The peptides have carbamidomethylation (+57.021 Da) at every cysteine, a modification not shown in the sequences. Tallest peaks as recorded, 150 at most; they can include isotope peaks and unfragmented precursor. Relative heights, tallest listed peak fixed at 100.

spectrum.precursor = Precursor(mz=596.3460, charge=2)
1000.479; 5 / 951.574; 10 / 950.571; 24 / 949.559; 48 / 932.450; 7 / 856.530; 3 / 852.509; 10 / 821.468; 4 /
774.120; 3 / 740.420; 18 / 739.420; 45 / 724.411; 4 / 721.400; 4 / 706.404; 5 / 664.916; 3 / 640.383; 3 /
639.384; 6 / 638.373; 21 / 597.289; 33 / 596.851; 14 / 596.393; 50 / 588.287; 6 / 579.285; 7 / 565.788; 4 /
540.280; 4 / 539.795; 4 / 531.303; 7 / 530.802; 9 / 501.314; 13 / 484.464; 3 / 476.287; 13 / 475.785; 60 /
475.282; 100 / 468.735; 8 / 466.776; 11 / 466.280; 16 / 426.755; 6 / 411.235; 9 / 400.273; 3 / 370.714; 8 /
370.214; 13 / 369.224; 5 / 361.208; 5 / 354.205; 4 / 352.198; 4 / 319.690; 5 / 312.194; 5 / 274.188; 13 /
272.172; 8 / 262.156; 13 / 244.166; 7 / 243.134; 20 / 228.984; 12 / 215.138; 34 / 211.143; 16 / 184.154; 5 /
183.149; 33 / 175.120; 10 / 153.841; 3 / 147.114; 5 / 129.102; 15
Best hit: LEPITHTRPK
Certainty: very high, 99%
PTMs: none | Calculated monoisotopic mass: 1190.6772 Da | Precursor error: +0.2 ppm | Intensity explained: 64% | Backbone bonds with an ion: 7 of 9 | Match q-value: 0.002
Annotated peaks: y1 = 147.11 | y2 = 244.17 | y4 = 501.31 | y5 = 638.37 | y5++ = 319.69 | y6 = 739.42 | y6++ = 370.21 | y7 = 852.51 | y7++ = 426.76 | y8 = 949.56 | y8++ = 475.28 | b2 = 243.13 | y1-H2O = 129.10 | y6-H2O++ = 361.21 | y8-H2O++ = 466.28 | y9-H2O++ = 530.80 | a2 = 215.14 | a3 = 312.19 | int. PI-CO = 183.15 | int. PI = 211.14 | int. ITH = 352.20 | int. PITHTR = 706.40 | int. PI-CO M+1 = 184.15 | y6++ M+1 = 370.71 | y8++ M+1 = 475.79 | y8++ M+2 = 476.29 | y9-H2O++ M+1 = 531.30 | y6 M+1 = 740.42

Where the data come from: Conditions of this sample: organism: Metallosphaera javensis; material: whole cells; treatment: none (host monoculture). Enzyme: trypsin. Which instrument and fragmentation? Orbitrap Exploris 480 and HCD.